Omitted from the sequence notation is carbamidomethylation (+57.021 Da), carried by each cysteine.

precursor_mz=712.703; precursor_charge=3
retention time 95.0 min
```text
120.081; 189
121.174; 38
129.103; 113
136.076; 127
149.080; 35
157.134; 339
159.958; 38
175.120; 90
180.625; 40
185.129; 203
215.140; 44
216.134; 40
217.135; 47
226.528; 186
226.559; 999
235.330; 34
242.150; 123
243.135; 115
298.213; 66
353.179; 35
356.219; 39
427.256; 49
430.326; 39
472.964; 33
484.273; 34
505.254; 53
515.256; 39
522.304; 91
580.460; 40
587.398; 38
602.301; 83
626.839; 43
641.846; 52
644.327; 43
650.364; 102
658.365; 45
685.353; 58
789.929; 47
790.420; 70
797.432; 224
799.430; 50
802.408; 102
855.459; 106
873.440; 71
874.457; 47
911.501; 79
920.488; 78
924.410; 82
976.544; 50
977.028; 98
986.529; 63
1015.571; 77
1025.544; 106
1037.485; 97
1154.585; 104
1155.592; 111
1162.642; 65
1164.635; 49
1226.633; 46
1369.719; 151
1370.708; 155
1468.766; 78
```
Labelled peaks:
- 175.120: y1+ +R
- 515.256: y4+ +PQD
- 602.301: y5+ +S
- 802.408: y7+ +SL
- 873.440: y8+ +A
- 986.529: y9+ +L
- 924.410: b8+
- 1037.485: b9+ +I
Best match: ESLHDLDNILLASLSPQDR (0.90)
Monoisotopic mass: 2135.0859 Da
Matched intensity: 10%
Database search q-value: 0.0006
Residues whose order the peaks leave open: E1-N8, S13-L14, P16-D18
Likely interfering peptide: ALLELQVSKEDLFQSFLR/3 at m/z 712.73, with b2+ 185.129, b3+ 298.213, b4+ 427.256, y4+ 522.304, y5+ 650.364, y6+ 797.432, y8+ 1025.544, y9+ 1154.585, y11+ 1369.719

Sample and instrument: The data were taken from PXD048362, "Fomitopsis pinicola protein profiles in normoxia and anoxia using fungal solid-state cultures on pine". This one is from Fomitopsis pinicola. Digestion enzyme: trypsin. Instrument for these spectra: Orbitrap Exploris 480.